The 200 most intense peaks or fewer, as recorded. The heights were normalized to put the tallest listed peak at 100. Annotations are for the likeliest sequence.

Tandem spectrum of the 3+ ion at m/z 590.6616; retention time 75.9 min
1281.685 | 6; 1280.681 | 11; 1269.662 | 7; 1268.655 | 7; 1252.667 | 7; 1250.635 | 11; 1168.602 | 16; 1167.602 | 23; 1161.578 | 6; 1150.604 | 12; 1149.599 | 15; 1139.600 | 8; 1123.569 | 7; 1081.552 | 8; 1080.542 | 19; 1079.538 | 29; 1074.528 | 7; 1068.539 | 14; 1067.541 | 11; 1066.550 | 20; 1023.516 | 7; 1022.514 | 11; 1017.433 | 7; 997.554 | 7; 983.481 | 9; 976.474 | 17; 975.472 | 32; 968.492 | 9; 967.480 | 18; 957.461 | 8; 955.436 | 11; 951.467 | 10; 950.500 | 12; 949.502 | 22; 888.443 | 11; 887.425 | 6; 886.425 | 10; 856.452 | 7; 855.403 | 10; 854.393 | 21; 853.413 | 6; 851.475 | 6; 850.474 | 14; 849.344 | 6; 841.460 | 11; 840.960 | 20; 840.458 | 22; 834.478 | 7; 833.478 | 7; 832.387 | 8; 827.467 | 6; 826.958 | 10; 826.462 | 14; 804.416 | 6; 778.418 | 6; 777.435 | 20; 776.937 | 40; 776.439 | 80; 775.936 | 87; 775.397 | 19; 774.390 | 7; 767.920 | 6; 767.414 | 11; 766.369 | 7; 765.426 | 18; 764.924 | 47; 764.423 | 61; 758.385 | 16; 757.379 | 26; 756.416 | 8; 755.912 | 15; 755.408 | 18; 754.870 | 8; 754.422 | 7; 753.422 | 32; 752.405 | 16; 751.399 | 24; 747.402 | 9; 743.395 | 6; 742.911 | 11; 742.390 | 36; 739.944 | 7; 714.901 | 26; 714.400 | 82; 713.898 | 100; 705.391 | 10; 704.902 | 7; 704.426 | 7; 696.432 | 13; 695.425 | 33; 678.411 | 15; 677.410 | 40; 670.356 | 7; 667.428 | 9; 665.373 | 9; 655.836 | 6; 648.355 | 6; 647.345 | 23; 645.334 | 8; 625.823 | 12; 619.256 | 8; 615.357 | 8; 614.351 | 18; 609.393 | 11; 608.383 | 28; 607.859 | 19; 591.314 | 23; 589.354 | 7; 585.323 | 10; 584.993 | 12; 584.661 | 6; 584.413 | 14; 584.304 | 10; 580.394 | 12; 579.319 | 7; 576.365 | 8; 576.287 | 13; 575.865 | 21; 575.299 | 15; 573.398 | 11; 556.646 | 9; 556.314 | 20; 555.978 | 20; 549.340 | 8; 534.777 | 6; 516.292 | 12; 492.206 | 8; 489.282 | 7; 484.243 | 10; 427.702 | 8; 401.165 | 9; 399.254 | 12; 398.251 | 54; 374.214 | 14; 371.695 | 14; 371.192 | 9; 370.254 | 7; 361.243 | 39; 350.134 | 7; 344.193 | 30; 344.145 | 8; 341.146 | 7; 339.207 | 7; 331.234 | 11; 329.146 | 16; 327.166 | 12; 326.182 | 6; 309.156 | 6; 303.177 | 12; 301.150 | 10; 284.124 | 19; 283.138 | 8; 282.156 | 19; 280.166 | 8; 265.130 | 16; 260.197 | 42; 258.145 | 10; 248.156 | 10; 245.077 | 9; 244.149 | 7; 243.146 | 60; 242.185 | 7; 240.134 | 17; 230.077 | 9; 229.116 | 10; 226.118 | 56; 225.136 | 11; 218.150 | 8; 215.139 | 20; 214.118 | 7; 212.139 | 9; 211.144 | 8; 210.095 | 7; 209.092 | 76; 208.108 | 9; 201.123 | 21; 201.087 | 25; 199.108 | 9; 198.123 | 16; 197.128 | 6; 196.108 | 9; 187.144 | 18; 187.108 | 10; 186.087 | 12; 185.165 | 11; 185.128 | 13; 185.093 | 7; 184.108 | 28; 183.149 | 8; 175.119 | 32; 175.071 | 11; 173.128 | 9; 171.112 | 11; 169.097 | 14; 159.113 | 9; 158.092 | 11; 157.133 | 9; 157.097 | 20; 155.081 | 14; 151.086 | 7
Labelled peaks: 260.197 (y2), 361.243 (y3), 573.398 (y5), 607.859 (y10^2), 665.373 (y11^2), 713.898 (y12^2), 764.423 (y13^2), 243.146 (b2), 344.193 (b3), 655.836 (b11^2), 242.185 (y2-H2O), 705.391 (y12-NH3^2), 225.136 (b2-H2O), 226.118 (b2-NH3), 326.182 (b3-H2O), 327.166 (b3-NH3), 584.661 (parent-H2O^3), 584.993 (parent-NH3^3), 341.146 (int PDQ), 398.251 (int QLR), 244.149 (b2 isotope), 399.254 (int QLR isotope), 585.323 (parent-NH3^3 isotope), 714.400 (y12^2 isotope), 714.901 (y12^2 2nd isotope), 764.924 (y13^2 isotope), 765.426 (y13^2 2nd isotope)
Interpretation: NKTPDQLREDLVTLK, 0.99
Modified residues: none
Formula: C76H132N22O26
Calculated monoisotopic mass: 1768.9683 Da
Mass error: -3.0 ppm
Backbone bonds with an ion: 8 of 14
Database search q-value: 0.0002
Protein: Large ribosomal subunit protein uL29 (rpmC, Q5LW50)
Location: 8-22
Species: Ruegeria pomeroyi
Measured neutral mass: 1768.963 Da
Residues whose order the peaks leave open: N1-K2, Q6-D10, L14-K15

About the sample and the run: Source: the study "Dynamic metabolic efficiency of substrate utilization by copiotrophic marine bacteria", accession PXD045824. Species listed for the study: Alteromonas macleodii and Ruegeria pomeroyi DSS-3. Recorded for this sample: strain: DSS-3; material: cells; medium: glucose + acetate. Peptides were generated by digestion with trypsin. MS used: Orbitrap Fusion.